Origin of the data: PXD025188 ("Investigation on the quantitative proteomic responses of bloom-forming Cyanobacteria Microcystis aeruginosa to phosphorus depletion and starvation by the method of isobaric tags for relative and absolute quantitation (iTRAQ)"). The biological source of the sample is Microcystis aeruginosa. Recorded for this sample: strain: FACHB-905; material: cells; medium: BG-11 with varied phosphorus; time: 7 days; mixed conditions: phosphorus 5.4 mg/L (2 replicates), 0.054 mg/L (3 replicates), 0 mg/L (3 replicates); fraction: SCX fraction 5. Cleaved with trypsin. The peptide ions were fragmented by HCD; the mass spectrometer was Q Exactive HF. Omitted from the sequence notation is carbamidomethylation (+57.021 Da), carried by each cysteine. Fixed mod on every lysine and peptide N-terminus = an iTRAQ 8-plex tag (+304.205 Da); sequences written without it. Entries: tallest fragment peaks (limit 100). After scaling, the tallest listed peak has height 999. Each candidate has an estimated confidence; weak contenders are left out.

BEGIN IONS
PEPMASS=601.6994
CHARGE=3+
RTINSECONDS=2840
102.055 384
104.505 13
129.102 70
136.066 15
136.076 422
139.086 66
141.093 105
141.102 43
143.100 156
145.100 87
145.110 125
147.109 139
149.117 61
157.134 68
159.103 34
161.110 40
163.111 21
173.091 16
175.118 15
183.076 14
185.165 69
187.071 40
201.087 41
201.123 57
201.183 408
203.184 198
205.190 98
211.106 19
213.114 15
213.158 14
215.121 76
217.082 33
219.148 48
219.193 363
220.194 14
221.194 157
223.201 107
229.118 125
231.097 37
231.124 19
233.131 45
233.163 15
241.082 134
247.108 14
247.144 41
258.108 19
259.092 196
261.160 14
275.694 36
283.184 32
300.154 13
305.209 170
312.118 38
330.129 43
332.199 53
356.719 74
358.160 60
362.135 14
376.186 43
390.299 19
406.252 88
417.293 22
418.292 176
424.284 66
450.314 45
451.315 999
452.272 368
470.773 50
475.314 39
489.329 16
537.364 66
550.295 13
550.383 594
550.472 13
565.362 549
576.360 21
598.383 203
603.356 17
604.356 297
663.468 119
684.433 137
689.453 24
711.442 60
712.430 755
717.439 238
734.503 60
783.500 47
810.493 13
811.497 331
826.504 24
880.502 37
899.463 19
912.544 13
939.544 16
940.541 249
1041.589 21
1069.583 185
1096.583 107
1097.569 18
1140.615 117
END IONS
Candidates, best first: {"FLFVQ(+0.98)EAIVK": "confident"}
PTMs: deamidation on Q5
Molecular formula: C73[13C]14H139N17[15N]2O21
Precursor mass error: -2.2 ppm
Bond coverage: 8 of 9
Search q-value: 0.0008
Protein match: Ribulose bisphosphate carboxylase large chain (cbbL, B0JVL8)
Position in protein: 214-223
Measured neutral mass: 1802.076 Da
Order taken from the database: F1-L2
Fragment matches:
mz,ion
451.315,y1 +K
550.383,y2 +V
275.694,y2^2
663.468,y3 +I
734.503,y4 +A
565.362,b2 +FL
712.430,b3 +F
811.497,b4 +V
940.541,b5 +Q(+0.98)
1069.583,b6 +E
1140.615,b7 +A
424.284,a1
537.364,a2
684.433,a3
783.500,a4
912.544,a5
1041.589,a6
312.118,Q(+0.98)EA-H2O internal
330.129,Q(+0.98)EA internal
358.160,VQ(+0.98)E internal
376.186,FVQ(+0.98) internal
102.055,imm(E)
305.209,whole tag